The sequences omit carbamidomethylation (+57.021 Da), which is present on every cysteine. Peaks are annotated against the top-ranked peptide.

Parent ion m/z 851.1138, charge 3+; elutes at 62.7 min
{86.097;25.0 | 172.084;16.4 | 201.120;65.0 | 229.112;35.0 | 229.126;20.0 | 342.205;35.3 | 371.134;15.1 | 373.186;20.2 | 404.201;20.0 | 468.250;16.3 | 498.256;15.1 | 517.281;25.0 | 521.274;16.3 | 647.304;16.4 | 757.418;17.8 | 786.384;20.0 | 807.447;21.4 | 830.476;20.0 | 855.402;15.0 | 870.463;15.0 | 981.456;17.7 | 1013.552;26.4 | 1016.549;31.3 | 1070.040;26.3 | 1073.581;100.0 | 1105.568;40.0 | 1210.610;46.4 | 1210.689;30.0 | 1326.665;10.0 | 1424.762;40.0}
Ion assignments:
| m/z | ion |
|---|---|
| 517.281 | y4 |
| 830.476 | y7 +SLI |
| 1016.549 | y9 +GE |
| 1073.581 | y10 +G |
| 1210.610 | y11 +H |
| 1424.762 | y13 +TL |
| 870.463 | y16 2+ +SID |
| 1070.040 | y20 2+ |
| 1105.568 | y21 2+ +A |
| 342.205 | b3 +DLI |
| 201.120 | a2 |
| 86.097 | immonium L/I |
Peptide call: DLIANGDISIDTLHGGESLIINDR
Probability correct: 90%
Precursor error: +10.6 ppm; Share of listed intensity explained: 57%; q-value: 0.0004; Protein: Flagellar hook-associated protein 2 (fliD, Q9ZL91); Species: Helicobacter pylori

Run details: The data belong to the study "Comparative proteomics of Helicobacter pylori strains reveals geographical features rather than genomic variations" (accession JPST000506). Experimental condition: organism: Helicobacter pylori. Peptides were generated by digestion with trypsin.